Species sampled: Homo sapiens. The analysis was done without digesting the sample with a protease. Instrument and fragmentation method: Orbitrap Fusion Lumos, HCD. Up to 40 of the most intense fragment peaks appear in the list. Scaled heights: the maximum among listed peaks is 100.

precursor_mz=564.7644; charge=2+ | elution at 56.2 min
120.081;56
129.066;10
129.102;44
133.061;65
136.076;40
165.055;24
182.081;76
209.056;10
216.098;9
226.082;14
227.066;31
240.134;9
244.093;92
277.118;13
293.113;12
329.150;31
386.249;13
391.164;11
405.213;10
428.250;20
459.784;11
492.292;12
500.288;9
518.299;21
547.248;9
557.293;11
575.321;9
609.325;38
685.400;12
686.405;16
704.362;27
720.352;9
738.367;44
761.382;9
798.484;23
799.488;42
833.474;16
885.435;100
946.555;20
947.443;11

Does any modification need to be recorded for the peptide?
No, none.

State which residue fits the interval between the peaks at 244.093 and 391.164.
The gap equals 147.071 and corresponds to phenylalanine (F), which has a residue mass of 147.068.

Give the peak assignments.
182.081 is y1 +Y; 609.325 is y5; 738.367 is y6 +E; 885.435 is y7 +F; 244.093 is b2 +DQ; 391.164 is b3 +F; 761.382 is b6 +EKL; 947.443 is b8 +GE; 293.113 is y2-H2O; 720.352 is y6-H2O; 226.082 is b2-H2O; 227.066 is b2-NH3; 216.098 is a2; 277.118 is FE internal; 405.213 is FEK internal; 428.250 is EKLG internal; 518.299 is FEKL internal; 120.081 is imm F; 136.076 is imm Y

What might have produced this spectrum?
DQFEKLGEY [firm]

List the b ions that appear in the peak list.
b2, b3, b6 and b8.